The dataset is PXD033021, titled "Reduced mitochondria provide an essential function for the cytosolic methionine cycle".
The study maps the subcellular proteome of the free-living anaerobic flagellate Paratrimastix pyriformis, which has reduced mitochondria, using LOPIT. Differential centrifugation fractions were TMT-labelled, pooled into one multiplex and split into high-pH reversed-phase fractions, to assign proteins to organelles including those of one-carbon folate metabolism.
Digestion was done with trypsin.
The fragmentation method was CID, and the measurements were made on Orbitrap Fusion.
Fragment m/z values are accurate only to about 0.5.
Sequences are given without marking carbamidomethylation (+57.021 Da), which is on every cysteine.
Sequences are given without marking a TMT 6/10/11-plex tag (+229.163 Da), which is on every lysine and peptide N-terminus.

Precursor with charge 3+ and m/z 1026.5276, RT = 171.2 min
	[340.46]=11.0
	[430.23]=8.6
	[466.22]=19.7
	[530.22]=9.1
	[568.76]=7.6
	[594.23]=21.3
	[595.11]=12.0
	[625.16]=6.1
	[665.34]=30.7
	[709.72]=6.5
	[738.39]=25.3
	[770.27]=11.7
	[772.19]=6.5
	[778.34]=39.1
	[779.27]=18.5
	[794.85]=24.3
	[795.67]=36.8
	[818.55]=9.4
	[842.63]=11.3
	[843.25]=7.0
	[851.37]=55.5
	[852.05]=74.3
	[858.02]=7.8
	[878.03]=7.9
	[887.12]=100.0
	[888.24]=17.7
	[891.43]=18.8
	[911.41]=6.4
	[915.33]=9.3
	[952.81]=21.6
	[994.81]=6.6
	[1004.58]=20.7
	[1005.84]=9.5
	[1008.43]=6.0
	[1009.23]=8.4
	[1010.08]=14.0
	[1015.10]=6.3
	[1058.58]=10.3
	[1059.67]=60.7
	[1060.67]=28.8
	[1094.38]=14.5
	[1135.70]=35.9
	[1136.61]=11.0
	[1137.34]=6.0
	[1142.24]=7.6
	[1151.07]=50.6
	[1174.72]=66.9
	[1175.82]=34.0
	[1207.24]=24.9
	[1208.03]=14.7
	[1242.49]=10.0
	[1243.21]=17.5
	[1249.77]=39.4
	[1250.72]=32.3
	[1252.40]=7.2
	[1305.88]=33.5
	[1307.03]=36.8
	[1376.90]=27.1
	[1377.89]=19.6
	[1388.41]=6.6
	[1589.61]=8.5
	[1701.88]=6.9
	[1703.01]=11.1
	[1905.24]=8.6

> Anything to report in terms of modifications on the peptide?
No, there is none to report.

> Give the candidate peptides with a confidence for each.
ISAETSWMNPELLAMDPAILAQYQR
Reliability: very high, 99%

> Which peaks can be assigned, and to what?
887.12 is b14^2; 1174.72 is y10; 1059.67 is y9; 851.37 is b13^2; 1151.07 is b19^2; 1249.77 is b9; 778.34 is y6; 1307.03 is b22^2; 1135.70 is b8; 1175.82 is y10 M+1; 1305.88 is y11; 1250.72 is b9 M+1; 665.34 is y5; 1060.67 is y9 M+1; 1376.90 is y12; 738.39 is b11^2; 1207.24 is b20^2; 794.85 is b12^2; 952.81 is b15^2; 594.23 is y4; 1004.58 is b7; 466.22 is y3; 1377.89 is y12 M+1; 891.43 is y7; 779.27 is y6 M+1; 1094.38 is b18^2; 1010.08 is b16^2; 842.63 is b13-H2O^2; 1136.61 is b8 M+1; 1058.58 is b17^2; 1242.49 is b21^2; 818.55 is b6; 915.33 is y16^2; 430.23 is b2; 878.03 is b14-H2O^2; 1701.88 is b13; 1388.41 is b23^2

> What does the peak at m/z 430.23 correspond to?
m/z 430.23 is assigned as b2, that is, the first 2 residues (IS), charge 1+.

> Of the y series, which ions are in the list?
y3, y4, y5, y6, y7, y9, y10, y11, y12 and y16.

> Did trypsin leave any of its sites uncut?
There are none.